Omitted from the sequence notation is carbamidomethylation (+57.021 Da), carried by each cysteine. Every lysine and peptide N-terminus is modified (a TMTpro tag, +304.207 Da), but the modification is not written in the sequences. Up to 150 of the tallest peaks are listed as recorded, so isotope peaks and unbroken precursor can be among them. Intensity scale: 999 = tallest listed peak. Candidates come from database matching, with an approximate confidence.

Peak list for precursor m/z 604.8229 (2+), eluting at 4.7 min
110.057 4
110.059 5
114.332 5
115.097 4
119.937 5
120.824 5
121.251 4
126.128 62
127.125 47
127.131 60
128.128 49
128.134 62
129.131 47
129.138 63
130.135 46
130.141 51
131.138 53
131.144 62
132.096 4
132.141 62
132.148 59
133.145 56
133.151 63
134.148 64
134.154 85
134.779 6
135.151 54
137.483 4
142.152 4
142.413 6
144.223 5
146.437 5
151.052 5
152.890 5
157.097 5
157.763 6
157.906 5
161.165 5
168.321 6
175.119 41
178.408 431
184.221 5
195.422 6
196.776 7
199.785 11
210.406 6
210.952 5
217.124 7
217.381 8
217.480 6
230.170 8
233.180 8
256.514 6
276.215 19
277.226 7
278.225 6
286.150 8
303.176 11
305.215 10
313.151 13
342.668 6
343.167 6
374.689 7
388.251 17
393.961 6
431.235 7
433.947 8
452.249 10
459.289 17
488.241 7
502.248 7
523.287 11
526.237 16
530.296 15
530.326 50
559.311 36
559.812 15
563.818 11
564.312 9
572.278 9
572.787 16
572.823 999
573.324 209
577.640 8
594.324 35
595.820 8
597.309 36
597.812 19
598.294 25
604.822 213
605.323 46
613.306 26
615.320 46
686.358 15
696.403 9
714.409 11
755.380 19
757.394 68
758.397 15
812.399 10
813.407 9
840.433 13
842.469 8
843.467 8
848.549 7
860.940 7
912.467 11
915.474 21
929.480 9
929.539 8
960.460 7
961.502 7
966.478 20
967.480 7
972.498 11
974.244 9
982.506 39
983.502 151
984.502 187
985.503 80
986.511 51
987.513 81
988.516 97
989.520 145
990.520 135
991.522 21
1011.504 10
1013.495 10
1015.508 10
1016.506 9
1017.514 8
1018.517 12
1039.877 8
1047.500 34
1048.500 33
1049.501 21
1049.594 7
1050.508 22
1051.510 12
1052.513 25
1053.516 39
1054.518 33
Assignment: M[Oxidation]AAPSQQR 90%
PTMs: oxidation on M1 | Theoretical neutral mass: 1207.6304 Da | Share of listed intensity explained: 55% | Bonds covered: 6 of 7 | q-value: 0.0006 | Protein: Cytosolic iron-sulfur assembly component 3 (CIAO3, Q9H6Q4) | Protein positions: 103-110 | Protein's organism: Homo sapiens
What each peak is:
126.128 reporter ion
127.125 reporter ion
127.131 reporter ion
128.128 reporter ion
128.134 reporter ion
129.131 reporter ion
129.138 reporter ion
130.135 reporter ion
130.141 reporter ion
131.138 reporter ion
131.144 reporter ion
132.141 reporter ion
132.148 reporter ion
133.145 reporter ion
133.151 reporter ion
134.148 reporter ion
134.154 reporter ion
135.151 reporter ion
175.119 y1+
286.150 y2-NH3+
303.176 y2+
305.215 cleaved tag
431.235 y3+
452.249 b1+
459.289 b2-CH4SO+
523.287 b2+
530.326 b3-CH4SO+
572.823 precursor-CH4SO++
573.324 precursor-CH4SO++ 13C
594.324 b3+
595.820 precursor-H2O++
597.309 y5-H2O+
598.294 y5-NH3+
604.822 precursor++
605.323 precursor++ 13C
615.320 y5+
686.358 y6+
714.409 b5-CH4SO+
757.394 y7+
758.397 y7+ 13C
842.469 b6-CH4SO+
843.467 b6-CH4SO+ 13C

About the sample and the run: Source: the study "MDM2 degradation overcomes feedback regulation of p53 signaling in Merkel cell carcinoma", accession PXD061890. The biological source of the sample is Homo sapiens. The proteins underwent trypsin digestion. Fragmentation by HCD; spectra measured on Orbitrap Fusion Lumos.